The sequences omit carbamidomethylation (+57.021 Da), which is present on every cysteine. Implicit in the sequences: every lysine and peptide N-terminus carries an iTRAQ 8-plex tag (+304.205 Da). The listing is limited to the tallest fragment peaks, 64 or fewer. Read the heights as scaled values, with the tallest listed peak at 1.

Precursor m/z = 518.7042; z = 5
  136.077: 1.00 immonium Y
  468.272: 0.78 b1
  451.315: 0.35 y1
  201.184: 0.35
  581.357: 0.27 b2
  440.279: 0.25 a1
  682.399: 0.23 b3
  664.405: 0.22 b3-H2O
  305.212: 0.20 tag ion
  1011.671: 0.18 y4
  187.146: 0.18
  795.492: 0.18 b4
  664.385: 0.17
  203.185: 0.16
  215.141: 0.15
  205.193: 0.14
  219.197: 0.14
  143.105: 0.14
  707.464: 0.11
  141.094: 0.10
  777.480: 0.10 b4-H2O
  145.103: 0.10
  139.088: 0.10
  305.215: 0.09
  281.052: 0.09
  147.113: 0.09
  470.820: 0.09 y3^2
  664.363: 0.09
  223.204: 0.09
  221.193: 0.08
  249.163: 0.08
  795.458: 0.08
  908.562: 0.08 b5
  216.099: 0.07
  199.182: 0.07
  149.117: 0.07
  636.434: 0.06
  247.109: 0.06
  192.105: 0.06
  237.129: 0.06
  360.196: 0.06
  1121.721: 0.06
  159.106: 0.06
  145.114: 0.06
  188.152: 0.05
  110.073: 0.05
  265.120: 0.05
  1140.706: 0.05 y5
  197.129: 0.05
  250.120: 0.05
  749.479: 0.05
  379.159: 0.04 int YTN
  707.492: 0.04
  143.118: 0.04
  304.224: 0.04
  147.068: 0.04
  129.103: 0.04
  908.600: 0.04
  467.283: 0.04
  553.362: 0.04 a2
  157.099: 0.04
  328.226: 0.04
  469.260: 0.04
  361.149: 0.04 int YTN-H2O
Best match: YITLIYTNYEAGKK
Match confidence: 0.99
Monoisotopic mass: 2588.4982 Da
Error: -5.2 ppm
Explained intensity: 51%
Bond coverage: 9 of 13
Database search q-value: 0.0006
Protein: glutathione transferase (GSTP1, A0ABI7Z468)
Neutral mass: 2588.485 Da

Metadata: The sample was sourced from Felis catus. Conditions of this sample: time: 7 days post-infection. Digested with trypsin. Spectrometer: TripleTOF 5600.